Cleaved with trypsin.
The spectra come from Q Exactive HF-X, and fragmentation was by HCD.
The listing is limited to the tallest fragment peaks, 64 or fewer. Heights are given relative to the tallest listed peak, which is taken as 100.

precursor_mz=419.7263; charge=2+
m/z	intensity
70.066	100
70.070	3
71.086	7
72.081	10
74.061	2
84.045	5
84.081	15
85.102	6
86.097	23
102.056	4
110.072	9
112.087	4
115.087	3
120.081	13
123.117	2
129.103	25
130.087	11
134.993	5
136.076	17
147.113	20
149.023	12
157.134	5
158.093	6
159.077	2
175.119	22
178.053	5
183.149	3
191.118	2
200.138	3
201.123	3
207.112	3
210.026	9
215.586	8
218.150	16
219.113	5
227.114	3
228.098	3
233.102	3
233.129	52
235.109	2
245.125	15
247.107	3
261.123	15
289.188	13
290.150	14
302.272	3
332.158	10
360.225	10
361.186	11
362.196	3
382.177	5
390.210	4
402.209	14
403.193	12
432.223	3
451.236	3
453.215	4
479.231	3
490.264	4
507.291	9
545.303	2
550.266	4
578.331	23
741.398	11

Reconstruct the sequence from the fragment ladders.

Converting the precursor at m/z 419.7263 (2+) to neutral mass gives 837.438 Da.

y series, read from the C-terminus, beginning at water plus a proton (19.018):
y1 147.113: +128.095 = K
y2 218.150: +71.037 = A
y3 289.188: +71.038 = A
y4 360.225: +71.037 = A
y5 507.291: +147.066 = F
y6 578.331: +71.040 = A
y7 741.398: +163.067 = Y
End of the y ladder to MH+: 97.05 = P

b ions: N-terminus first, starting mass one proton (1.007):
b2 261.123: +260.116 = a gap that fits L/I + M(+15.99), or P + Y (order open)
b3 332.158: +71.035 = A
b4 479.231: +147.073 = F
b5 550.266: +71.035 = A
From the last b ion to the whole peptide (MH+, less water): 270.17 = residues not identified by this step

Record: peptide PYAFAAAK, matched; mass 837.438 Da, calculated.

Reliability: 0.99
Peaks accounted for: 70.066 -> P immonium, 233.129 -> a2, 129.103 -> y1-H2O, 578.331 -> y6, 147.113 -> y1, 136.076 -> Y immonium, 218.150 -> y2, 261.123 -> b2, 84.081 -> K-NH3 immonium, 290.150 -> internal-AFA, 289.188 -> y3, 120.081 -> F immonium, 130.087 -> y1-NH3, 361.186 -> internal-AFAA, 741.398 -> y7, 332.158 -> b3, 360.225 -> y4, 507.291 -> y5, 219.113 -> internal-AF, 382.177 -> internal-YAF, 550.266 -> b5, 490.264 -> y5-NH3, 453.215 -> internal-YAFA, 479.231 -> b4, 207.112 -> internal-YA-CO, 201.123 -> y2-NH3, 451.236 -> a4, 200.138 -> y2-H2O, 235.109 -> internal-YA, 191.118 -> internal-AF-CO